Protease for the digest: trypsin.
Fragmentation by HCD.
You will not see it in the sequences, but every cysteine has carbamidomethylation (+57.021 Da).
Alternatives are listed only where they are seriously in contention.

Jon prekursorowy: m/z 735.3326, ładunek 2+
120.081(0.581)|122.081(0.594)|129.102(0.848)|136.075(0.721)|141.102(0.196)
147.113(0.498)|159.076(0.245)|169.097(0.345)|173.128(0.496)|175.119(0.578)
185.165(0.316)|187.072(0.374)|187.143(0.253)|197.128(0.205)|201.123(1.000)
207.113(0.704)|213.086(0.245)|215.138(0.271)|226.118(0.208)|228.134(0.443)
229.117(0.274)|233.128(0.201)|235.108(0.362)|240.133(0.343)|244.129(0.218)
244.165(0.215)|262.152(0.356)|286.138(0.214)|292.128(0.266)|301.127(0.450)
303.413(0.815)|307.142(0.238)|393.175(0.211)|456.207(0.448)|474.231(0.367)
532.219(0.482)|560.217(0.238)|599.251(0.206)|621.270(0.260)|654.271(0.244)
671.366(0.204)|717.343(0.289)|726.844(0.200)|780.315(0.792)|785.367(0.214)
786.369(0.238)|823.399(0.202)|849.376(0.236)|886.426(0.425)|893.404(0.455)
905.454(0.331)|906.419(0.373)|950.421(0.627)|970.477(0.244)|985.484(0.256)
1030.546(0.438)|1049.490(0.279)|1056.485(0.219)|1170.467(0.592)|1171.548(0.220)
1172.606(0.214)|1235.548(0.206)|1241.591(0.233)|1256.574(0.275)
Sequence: SFGEVTDIM[Oxidation]PDSR 0.99
Mods: oxidation on M9; Elemental formula: C61H96N16O24S; Monoisotopic mass: 1468.6504 Da; Error: +0.2 ppm; Explained intensity: 23%; Residues whose order the peaks leave open: S1-F2, D7-I8, P10-D11
What each peak is: y1+ = 175.119; y2+ = 262.152; y4+ = 474.231; y5+ = 621.270; y7+ = 849.376; y8+ = 950.421; y9+ = 1049.490; y11+ = 1235.548; b2+ = 235.108; b3+ = 292.128; y8-CH4SO+ = 886.426; a2+ = 207.113; int GEV = 286.138; F immonium = 120.081